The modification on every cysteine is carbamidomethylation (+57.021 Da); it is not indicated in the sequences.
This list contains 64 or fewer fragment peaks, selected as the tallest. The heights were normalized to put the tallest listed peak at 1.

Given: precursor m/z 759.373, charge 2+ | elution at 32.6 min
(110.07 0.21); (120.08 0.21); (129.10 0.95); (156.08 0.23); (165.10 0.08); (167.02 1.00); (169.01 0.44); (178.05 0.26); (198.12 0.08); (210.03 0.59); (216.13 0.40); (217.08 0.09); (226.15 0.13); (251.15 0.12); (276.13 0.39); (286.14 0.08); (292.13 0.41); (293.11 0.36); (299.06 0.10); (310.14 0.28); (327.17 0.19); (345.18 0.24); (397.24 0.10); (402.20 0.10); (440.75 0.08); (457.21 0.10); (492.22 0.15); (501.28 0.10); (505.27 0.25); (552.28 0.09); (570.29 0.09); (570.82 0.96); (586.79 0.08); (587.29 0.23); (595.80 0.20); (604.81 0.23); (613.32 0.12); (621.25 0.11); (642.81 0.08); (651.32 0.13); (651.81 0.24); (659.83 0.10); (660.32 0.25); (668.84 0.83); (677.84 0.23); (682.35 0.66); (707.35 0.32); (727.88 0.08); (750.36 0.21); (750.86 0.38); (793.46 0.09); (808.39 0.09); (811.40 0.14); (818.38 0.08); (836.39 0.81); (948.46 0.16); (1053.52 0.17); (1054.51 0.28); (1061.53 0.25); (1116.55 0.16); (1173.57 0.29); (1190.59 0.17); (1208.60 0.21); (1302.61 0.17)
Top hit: SKEGPAHEPKFQY
Reliability: 0.99
Mods: none
Molecular formula: C69H100N18O21
Calculated mass: 1516.7310 Da
Share of listed intensity explained: 59%
Bond coverage: 9 of 12
From protein: Double-stranded RNA-specific adenosine deaminase (ADAR, P55265)
Location: 636-648
Order taken from the database: S1-K2, P5-A6, P9-K10
What each peak is: 110.07 is imm H, 120.08 is imm F, 198.12 is b2-H2O, 216.13 is b2, 226.15 is PK internal, 276.13 is FQ internal, 292.13 is y2-H2O, 293.11 is y2-NH3, 310.14 is y2, 327.17 is b3-H2O, 345.18 is b3, 402.20 is b4, 457.21 is y3, 501.28 is PKFQ internal, 552.28 is b6-H2O, 570.29 is b6, 587.29 is y10++, 595.80 is b11-H2O++, 604.81 is b11++, 642.81 is y11-H2O++, 651.81 is y11++, 659.83 is b12-H2O++, 660.32 is b12-NH3++, 668.84 is b12++, 682.35 is y5, 707.35 is b7, 750.36 is precursor-H2O++, 750.86 is precursor-NH3++, 808.39 is a8, 811.40 is y6, 818.38 is b8-H2O, 836.39 is b8, 948.46 is y7, 1061.53 is b10, 1116.55 is y9, 1173.57 is y10, 1190.59 is b11-H2O, 1208.60 is b11, 1302.61 is y11

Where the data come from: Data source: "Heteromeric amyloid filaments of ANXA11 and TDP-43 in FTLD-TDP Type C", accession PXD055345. Taxonomy: Homo sapiens. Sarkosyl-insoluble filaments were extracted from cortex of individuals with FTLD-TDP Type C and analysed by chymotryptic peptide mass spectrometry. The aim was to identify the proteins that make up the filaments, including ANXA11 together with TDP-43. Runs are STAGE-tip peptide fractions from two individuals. Recorded for this sample: material: prefrontal cortex, sarkosyl-insoluble filament extract; clinical group: FTLD-TDP type C; extract: sarkosyl-insoluble, chymotrypsin digest; fraction: 2. Proteolytic enzyme: chymotrypsin. Setup: Q Exactive Plus, HCD.